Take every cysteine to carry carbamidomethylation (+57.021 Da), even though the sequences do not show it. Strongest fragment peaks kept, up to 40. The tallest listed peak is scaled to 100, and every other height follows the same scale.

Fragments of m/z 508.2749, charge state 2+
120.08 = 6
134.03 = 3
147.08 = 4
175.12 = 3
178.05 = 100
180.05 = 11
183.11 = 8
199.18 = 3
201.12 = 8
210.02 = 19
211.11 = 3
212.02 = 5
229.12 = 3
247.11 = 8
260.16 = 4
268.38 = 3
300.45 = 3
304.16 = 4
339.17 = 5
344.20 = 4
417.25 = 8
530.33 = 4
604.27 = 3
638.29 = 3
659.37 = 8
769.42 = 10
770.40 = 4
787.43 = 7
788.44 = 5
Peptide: EVQELLER
Est. probability: 99%
PTMs: none; Monoisotopic mass: 1014.5346 Da; Mass error: +0.7 ppm; Matched intensity: 26%; Protein: Radical S-adenosyl methionine domain-containing protein 1, mitochondrial (RSAD1, Q9HA92); Residues: 389-396; Organism: Homo sapiens; Observed mass: 1014.535 Da; Residues whose order the peaks leave open: E1-V2
Matched peaks: 175.12 is y1+ | 201.12 is a2+ | 211.11 is b2-H2O+ | 229.12 is b2+ | 304.16 is y2+ | 339.17 is b3-H2O+ | 417.25 is y3+ | 530.33 is y4+ | 659.37 is y5+ | 769.42 is y6-H2O+ | 770.40 is y6-NH3+ | 787.43 is y6+

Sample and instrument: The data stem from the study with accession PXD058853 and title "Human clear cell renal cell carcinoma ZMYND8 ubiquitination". The biological source of the sample is Homo sapiens. Conditions of this sample: strain: HEK293T; material: cell lysate immunoprecipitate; genotype: overexpression of tagged ZMYND8, ubiquitin and SPOP. Digested with trypsin. Source instrument: LTQ Orbitrap Elite. Note that fragments of known charge are reported as if singly charged.